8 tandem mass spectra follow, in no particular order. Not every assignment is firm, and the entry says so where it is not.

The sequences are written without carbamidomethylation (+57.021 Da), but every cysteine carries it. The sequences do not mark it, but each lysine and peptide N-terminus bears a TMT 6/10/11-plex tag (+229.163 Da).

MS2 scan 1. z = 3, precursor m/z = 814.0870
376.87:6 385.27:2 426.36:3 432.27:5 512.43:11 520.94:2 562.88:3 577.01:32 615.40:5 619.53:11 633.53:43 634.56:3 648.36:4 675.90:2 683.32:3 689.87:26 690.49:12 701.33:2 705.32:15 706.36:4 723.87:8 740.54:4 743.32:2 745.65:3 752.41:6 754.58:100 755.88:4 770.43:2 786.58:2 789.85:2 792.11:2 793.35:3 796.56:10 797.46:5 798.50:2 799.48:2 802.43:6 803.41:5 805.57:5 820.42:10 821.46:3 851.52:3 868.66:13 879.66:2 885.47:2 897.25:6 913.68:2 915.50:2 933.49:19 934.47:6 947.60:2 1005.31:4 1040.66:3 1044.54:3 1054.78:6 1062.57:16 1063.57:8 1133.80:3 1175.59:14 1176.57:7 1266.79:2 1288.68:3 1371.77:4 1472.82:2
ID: QGSLHVGDEILEIN(+0.98)GTDVTGR (98%)
Annotated peaks: 376.87 (b5++), 426.36 (b6++), 432.27 (y4), 512.43 (b8++), 577.01 (b9++), 615.40 (b4), 633.53 (b10++), 648.36 (y6), 689.87 (b11++), 705.32 (y7), 706.36 (y7 isotope), 752.41 (b5), 754.58 (b12++), 820.42 (y8), 821.46 (y8 isotope), 851.52 (b6), 868.66 (b14++), 915.50 (y9-H2O), 933.49 (y9), 934.47 (y9 isotope), 947.60 (b16++), 1044.54 (y10-H2O), 1054.78 (b18++), 1062.57 (y10), 1063.57 (y10 isotope), 1133.80 (b20++), 1175.59 (y11), 1176.57 (y11 isotope), 1288.68 (y12)

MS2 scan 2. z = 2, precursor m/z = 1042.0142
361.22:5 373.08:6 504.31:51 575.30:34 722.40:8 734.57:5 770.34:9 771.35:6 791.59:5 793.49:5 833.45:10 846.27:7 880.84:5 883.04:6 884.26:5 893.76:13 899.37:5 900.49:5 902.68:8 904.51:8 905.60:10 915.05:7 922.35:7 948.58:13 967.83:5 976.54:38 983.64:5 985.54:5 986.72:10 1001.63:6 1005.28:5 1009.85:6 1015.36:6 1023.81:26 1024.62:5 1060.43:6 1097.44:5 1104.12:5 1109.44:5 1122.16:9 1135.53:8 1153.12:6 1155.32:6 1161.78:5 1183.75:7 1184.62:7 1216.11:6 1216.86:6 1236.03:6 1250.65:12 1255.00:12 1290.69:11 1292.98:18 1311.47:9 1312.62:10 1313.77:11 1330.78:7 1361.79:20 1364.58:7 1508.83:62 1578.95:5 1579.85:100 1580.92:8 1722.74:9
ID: DM(+15.99)DLIDVNEAFAPQFL (90%)
Annotated peaks: 504.31 (y4), 575.30 (y5), 722.40 (y6), 793.49 (y7), 833.45 (b5), 904.51 (y8-H2O), 905.60 (y8-NH3), 948.58 (b6), 1135.53 (y10), 1161.78 (b8), 1250.65 (y11), 1290.69 (b9), 1361.79 (b10), 1508.83 (b11), 1579.85 (b12), 1580.92 (b12 isotope)

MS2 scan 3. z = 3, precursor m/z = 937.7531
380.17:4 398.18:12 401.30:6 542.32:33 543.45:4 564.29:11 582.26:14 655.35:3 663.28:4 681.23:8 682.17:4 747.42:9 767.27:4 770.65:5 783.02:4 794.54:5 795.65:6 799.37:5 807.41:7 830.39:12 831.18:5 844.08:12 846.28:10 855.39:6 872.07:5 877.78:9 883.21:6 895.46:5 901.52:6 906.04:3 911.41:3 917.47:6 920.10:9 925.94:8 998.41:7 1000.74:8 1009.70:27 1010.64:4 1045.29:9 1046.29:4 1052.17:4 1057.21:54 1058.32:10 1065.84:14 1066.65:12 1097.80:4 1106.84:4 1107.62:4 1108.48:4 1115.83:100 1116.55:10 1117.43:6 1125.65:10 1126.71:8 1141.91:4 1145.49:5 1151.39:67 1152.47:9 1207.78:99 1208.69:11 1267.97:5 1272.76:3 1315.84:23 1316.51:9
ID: SPQPPAEEDEDDFDDTLVAIDTY (90%)
Annotated peaks: 380.17 (y3-H2O), 398.18 (y3), 542.32 (b3), 543.45 (b3 isotope), 564.29 (y5-H2O), 582.26 (y5), 663.28 (y6-H2O), 794.54 (y7), 844.08 (b13++), 895.46 (y8), 901.52 (b14++), 1009.70 (b16++), 1057.21 (b17-H2O++), 1065.84 (b17++), 1115.83 (b18++), 1125.65 (y10), 1126.71 (y10 isotope), 1151.39 (b19++), 1207.78 (b20++), 1272.76 (y11), 1315.84 (b22++)

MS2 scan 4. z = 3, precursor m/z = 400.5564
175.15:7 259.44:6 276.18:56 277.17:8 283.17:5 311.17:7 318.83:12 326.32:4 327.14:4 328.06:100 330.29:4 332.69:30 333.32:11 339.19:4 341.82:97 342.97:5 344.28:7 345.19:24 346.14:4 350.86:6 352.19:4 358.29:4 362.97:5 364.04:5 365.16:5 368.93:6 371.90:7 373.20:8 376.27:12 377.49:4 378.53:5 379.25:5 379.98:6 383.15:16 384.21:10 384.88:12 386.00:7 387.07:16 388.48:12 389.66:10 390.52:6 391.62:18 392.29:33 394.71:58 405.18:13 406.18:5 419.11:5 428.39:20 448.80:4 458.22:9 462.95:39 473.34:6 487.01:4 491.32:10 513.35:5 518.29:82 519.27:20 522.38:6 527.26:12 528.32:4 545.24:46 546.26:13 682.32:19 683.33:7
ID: DLSHIETR (99%)
Annotated peaks: 175.15 (y1), 276.18 (y2), 328.06 (y5++), 332.69 (b4-H2O++), 341.82 (b4++), 345.19 (b1), 394.71 (precursor-H2O+++), 405.18 (y3), 406.18 (y3 isotope), 428.39 (y7++), 458.22 (b2), 462.95 (b6++), 513.35 (b7++), 518.29 (y4), 519.27 (y4 isotope), 527.26 (b3-H2O), 528.32 (b3-H2O isotope), 545.24 (b3), 546.26 (b3 isotope), 682.32 (b4), 683.33 (b4 isotope)

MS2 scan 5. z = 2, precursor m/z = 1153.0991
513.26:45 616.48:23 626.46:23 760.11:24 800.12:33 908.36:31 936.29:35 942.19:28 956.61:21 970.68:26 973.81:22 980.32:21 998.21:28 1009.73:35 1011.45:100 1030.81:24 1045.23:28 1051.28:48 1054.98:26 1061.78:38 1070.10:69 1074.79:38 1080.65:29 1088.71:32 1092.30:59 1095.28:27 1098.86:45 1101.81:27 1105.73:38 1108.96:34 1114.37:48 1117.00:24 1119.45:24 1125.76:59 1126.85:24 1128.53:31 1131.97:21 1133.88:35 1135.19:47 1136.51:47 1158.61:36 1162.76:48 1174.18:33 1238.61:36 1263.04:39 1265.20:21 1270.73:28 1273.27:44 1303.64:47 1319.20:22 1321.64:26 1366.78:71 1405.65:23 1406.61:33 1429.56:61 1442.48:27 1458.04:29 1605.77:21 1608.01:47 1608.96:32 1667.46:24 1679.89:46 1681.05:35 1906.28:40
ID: AVLLASDAEACTLEEVVER at M+1 (45%); anything else (55%)
Annotated peaks: 513.26 (b3), 626.46 (b4), 956.61 (y8-H2O), 970.68 (b8), 1405.65 (y12), 1608.01 (y14), 1608.96 (y14 isotope)

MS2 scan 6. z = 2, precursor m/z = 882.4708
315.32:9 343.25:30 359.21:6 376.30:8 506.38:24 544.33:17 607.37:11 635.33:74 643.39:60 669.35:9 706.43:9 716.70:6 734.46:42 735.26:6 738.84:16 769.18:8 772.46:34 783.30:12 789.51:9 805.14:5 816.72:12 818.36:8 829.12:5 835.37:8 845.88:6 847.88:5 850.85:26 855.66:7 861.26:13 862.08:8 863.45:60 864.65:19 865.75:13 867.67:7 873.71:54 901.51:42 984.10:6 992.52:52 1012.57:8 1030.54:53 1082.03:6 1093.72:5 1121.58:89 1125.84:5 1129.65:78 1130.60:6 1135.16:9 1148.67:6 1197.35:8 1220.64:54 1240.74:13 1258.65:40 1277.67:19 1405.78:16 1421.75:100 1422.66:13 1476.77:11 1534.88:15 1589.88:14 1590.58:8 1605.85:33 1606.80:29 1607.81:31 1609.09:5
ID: LYEVEEEVGQAIR (99%)
Annotated peaks: 315.32 (a1), 343.25 (b1), 359.21 (y3), 506.38 (b2), 544.33 (y5), 607.37 (a3), 635.33 (b3), 643.39 (y6), 706.43 (a4), 734.46 (b4), 772.46 (y7), 863.45 (b5), 864.65 (b5 isotope), 873.71 (precursor-H2O++), 901.51 (y8), 992.52 (b6), 1012.57 (y9-H2O), 1030.54 (y9), 1093.72 (a7), 1121.58 (b7), 1129.65 (y10), 1130.60 (y10 isotope), 1220.64 (b8), 1240.74 (y11-H2O), 1258.65 (y11), 1277.67 (b9), 1405.78 (b10), 1421.75 (y12), 1422.66 (y12 isotope), 1476.77 (b11), 1589.88 (b12)

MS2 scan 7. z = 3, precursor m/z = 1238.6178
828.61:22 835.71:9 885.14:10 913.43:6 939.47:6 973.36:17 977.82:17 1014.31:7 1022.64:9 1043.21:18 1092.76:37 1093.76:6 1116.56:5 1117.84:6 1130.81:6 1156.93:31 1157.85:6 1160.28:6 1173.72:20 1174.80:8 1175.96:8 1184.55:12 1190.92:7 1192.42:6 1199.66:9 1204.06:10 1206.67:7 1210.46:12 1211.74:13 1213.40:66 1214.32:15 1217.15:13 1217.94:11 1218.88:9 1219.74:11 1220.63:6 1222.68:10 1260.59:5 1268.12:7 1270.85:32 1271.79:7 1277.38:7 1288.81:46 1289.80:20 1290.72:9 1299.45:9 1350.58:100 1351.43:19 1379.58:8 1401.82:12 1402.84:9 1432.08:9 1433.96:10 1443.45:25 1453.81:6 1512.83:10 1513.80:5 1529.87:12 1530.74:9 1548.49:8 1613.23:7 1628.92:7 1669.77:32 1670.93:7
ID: HGFETGDFVSFSEVQGMVQLN(+0.98)GCQPIEIK at M+1 (90%)
Annotated peaks: 828.61 (y5), 835.71 (b13++), 885.14 (b14++), 973.36 (y15++), 977.82 (b16++), 1022.64 (y16++), 1043.21 (b17++), 1092.76 (b18++), 1116.56 (y7), 1130.81 (y18++), 1156.93 (b19++), 1173.72 (y8), 1174.80 (y8 isotope), 1204.06 (y19++ or b20-H2O++), 1213.40 (b20++), 1219.74 (b9), 1220.63 (b9 isotope), 1270.85 (b21++), 1288.81 (y9), 1289.80 (y9 isotope), 1299.45 (b22++), 1379.58 (b23++), 1401.82 (y10), 1402.84 (y10 isotope), 1443.45 (b24++), 1453.81 (b11), 1512.83 (y11-NH3 or a12), 1529.87 (y11), 1530.74 (y11 isotope), 1548.49 (b26++), 1628.92 (y12), 1669.77 (b13 or b28++)

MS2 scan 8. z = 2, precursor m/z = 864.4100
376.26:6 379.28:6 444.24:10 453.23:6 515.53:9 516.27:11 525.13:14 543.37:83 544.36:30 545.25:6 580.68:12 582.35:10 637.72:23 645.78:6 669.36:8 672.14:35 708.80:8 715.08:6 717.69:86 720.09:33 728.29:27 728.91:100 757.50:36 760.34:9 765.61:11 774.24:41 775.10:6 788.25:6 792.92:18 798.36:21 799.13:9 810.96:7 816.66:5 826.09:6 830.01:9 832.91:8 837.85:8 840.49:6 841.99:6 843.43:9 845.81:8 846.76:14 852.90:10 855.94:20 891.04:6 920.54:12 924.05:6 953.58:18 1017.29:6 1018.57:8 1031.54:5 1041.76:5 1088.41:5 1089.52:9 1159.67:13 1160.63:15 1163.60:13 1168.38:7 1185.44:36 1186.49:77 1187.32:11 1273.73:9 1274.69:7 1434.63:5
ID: LTVPDDM(+15.99)AANCIY (90%); LTVP(+15.99)DDMAANCIY (5%)
Annotated peaks for the leading candidate: 444.24 (b2), 515.53 (a3), 543.37 (b3), 544.36 (b3 isotope), 1159.67 (b9), 1168.38 (y10-NH3), 1185.44 (y10), 1273.73 (b10), 1274.69 (b10 isotope)

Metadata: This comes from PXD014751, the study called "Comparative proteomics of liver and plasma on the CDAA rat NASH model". Source species: Rattus norvegicus. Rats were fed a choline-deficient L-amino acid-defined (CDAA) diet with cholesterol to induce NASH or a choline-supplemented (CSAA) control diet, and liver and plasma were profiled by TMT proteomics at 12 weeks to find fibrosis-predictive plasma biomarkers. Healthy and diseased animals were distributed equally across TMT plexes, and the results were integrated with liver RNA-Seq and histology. Recorded for this sample: strain: Han Wistar (RjHan:WI); time: 12 weeks on diet; diet: CDAA and CSAA animals mixed in one TMT plex. Proteins were cut into peptides with trypsin. The fragmentation method was CID, and the measurements were made on Orbitrap Fusion Lumos. Fragments were measured at unit resolution, so match them within 0.5 m/z.